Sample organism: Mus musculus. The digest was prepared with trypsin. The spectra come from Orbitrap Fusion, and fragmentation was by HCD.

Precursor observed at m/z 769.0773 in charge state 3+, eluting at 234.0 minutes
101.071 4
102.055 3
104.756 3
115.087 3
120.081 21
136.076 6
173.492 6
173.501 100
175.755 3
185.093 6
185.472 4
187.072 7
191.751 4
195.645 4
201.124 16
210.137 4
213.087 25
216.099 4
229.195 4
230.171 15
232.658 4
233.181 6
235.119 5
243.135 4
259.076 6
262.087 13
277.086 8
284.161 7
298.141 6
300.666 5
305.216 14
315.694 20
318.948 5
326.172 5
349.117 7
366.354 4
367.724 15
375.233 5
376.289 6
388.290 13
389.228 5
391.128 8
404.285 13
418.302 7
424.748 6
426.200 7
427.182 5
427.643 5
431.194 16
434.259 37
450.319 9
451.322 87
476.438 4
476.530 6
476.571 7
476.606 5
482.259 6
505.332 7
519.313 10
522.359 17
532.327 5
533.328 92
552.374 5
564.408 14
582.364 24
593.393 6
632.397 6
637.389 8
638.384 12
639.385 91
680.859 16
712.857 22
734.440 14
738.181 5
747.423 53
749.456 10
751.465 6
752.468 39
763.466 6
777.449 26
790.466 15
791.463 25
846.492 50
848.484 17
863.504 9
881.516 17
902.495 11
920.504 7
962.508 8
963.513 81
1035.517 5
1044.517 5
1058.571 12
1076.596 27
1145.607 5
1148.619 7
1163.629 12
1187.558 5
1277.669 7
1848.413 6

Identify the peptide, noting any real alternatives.
(tmtpro)-EVPFADLSNM(ox)EIGMK(tmtpro)
Confidence in the match: almost certain, 99%
Next best: none

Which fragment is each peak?
m/z 533.328: b2
m/z 639.385: y3
m/z 451.322: y1
m/z 963.513: b6
m/z 752.468: y4
m/z 434.259: b1
m/z 1076.596: b7
m/z 777.449: b4
m/z 582.364: y2
m/z 120.081: F immonium
m/z 848.484: b5
m/z 881.516: y5
m/z 431.194: int(PFAD)
m/z 201.124: int(LS)
m/z 305.216: intact tag
m/z 262.087: int(NM(ox))
m/z 1163.629: b8
m/z 749.456: a4
m/z 863.504: y5-H2O
m/z 391.128: int(NM(ox)E)
m/z 277.086: int(M(ox)E)
m/z 187.072: int(AD)
m/z 505.332: a2
m/z 349.117: int(SNM(ox))
m/z 1277.669: b9
m/z 259.076: int(M(ox)E-H2O)
m/z 1145.607: b8-H2O
m/z 243.135: int(EI)
m/z 102.055: E immonium

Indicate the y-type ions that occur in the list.
y1, y2, y3, y4 and y5.

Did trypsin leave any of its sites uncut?
Count: 0.

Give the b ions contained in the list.
b1, b2, b4, b5, b6, b7, b8 and b9.

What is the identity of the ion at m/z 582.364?
m/z: 582.364 | Ion: y2 | Description: the last 2 residues (MK), charge 1+